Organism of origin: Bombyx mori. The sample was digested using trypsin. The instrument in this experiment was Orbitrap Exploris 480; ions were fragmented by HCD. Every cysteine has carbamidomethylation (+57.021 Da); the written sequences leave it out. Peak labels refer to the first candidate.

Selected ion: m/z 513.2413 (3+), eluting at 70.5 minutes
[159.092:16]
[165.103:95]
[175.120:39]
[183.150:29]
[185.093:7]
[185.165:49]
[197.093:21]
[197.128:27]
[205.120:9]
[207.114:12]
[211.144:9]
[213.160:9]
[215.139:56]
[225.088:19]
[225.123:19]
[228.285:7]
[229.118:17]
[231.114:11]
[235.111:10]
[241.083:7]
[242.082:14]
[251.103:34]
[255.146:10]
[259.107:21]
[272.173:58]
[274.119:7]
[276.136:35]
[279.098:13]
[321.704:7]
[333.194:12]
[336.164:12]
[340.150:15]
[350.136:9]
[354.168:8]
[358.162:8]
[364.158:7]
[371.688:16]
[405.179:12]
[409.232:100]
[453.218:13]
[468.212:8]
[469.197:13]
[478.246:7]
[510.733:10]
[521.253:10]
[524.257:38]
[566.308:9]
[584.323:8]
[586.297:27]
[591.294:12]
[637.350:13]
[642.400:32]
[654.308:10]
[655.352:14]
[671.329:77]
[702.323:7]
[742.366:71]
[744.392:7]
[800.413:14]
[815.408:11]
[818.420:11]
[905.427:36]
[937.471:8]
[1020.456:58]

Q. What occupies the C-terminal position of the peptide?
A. R (arginine).

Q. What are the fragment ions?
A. 175.120 (y1), 205.120 (y3++), 207.114 (YA-CO internal), 229.118 (ID internal), 235.111 (YA internal), 251.103 (DY-CO internal), 255.146 (y2-NH3), 259.107 (b2-NH3), 272.173 (y2), 276.136 (b2), 279.098 (DY internal), 336.164 (y5++), 340.150 (EID-H2O internal), 350.136 (DYA internal), 358.162 (EID internal), 371.688 (y6++), 405.179 (b3), 409.232 (y3), 453.218 (y7++), 510.733 (y8++), 524.257 (y4), 654.308 (y5-NH3), 671.329 (y5), 742.366 (y6), 905.427 (y7), 1020.456 (y8)

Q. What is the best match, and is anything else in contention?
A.
- FQEIDYAFDHPR | 99%

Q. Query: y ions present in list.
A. y1, y2, y3, y4, y5, y6, y7 and y8.

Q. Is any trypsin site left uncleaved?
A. None present.